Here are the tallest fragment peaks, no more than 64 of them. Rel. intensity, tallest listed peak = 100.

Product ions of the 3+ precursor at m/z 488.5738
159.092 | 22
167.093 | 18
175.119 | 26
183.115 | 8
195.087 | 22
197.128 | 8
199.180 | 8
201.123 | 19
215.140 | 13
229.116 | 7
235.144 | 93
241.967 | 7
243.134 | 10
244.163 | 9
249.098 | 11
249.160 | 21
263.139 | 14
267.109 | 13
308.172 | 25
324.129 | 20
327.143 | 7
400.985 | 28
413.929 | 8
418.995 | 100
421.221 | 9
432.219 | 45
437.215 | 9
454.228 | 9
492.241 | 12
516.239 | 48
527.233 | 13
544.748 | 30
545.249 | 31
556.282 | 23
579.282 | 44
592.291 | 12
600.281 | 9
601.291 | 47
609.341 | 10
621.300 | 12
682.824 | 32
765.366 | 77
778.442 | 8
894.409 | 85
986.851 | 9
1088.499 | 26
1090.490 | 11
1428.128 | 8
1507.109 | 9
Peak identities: y1+ at 175.12 | y4+ at 432.22 | y5+ at 579.28 | y6+ at 765.37 | y7+ at 894.41 | y8++ at 516.24 | y9+ at 1088.50 | y9++ at 544.75 | y10++ at 601.29 | y11++ at 682.82 | b2+ at 263.14 | y10-H2O++ at 592.29 | a2+ at 235.14 | int GH-CO at 167.09 | int GH at 195.09 | int HE-H2O at 249.10 | int HE at 267.11 | int LGH at 308.17 | int GHE at 324.13 | int LGHE at 437.22 | imm W at 159.09 | y9++ M+1 at 545.25
Sequence: VYLGHEWFGAER (0.99)
PTMs: none | Elemental formula: C69H94N18O18 | Monoisotopic mass: 1462.6993 Da | Bond coverage: 9 of 11 | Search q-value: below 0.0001 | Source protein: Molybdopterin synthase catalytic subunit (moaE, O67928) | Residues: 9-20 | Order not shown by the fragments: G9-E11

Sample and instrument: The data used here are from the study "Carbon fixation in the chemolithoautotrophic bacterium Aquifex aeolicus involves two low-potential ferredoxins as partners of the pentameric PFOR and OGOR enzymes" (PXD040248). Sample: Aquifex aeolicus. Sample details: strain: VF5; material: cells; medium: SME mineral medium with H2/CO2 and thiosulfate; time: late exponential phase; extract: soluble fraction. Digestion: trypsin. Precursors were fragmented using HCD; instrument: Q Exactive.